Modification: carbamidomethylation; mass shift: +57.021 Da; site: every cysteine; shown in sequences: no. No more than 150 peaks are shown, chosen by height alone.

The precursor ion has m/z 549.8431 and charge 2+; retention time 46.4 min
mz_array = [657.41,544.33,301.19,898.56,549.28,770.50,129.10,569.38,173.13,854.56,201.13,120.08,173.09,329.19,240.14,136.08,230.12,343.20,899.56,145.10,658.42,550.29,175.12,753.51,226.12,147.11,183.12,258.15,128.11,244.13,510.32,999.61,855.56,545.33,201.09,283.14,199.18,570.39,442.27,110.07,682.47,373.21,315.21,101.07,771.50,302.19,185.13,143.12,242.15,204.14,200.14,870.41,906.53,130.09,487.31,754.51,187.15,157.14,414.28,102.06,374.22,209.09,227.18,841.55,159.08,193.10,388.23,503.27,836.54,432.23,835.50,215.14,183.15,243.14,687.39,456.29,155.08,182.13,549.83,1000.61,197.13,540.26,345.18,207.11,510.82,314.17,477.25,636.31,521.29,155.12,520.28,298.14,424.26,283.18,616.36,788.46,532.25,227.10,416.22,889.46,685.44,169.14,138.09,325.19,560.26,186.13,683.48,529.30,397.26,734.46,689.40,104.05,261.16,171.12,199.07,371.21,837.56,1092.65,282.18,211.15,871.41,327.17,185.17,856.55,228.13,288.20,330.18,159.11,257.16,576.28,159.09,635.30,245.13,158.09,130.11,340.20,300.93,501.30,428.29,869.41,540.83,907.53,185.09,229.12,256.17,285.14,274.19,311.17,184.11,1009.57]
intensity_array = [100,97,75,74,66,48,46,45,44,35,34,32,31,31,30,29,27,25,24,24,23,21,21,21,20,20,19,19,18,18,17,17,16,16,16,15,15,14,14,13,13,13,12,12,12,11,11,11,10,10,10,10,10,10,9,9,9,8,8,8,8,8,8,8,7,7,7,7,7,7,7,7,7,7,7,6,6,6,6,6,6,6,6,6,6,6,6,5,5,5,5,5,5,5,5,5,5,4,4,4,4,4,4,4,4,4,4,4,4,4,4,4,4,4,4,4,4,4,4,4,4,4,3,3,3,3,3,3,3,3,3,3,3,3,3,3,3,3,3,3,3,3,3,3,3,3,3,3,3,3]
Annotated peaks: y1 175.12 | y2 274.19 | y3 388.23 | y4 487.31 | y5 544.33 | y6 657.41 | y7 770.50 | y9 898.56 | y10 999.61 | b2 201.13 | b3 258.15 | b4 329.19 | b5 442.27 | y1-17 158.09 | y2-17 257.16 | y3-17 371.21 | b2-18 183.12 | b3-18 240.14 | b4-18 311.17 | b5-18 424.26 | a2 173.13 | a4 301.19 | a5 414.28 | p-18(2+) 540.83 | internal TGA 230.12 | internal GAI 242.15 | internal TGAI 343.20 | a4 iso1 302.19 | y5 iso1 545.33 | y6 iso1 658.42 | y7 iso1 771.50 | y9 iso1 899.56 | y10 iso1 1000.61
Leading candidate: VTGAILGVNVR (99%)
Modified residues: none; Calculated mass: 1097.6557 Da; Share of listed intensity explained: 44%; Backbone bonds with an ion: 10 of 10; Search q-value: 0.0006; Observed mass: 1097.672 Da; Order taken from the database: none

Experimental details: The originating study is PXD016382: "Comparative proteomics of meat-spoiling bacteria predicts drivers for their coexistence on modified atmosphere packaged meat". Sample details: material: bacterial cells; medium: meat simulation medium; time: exponential growth phase. Protein cleavage by trypsin. Instrument: Q Exactive HF-X; fragmentation: HCD.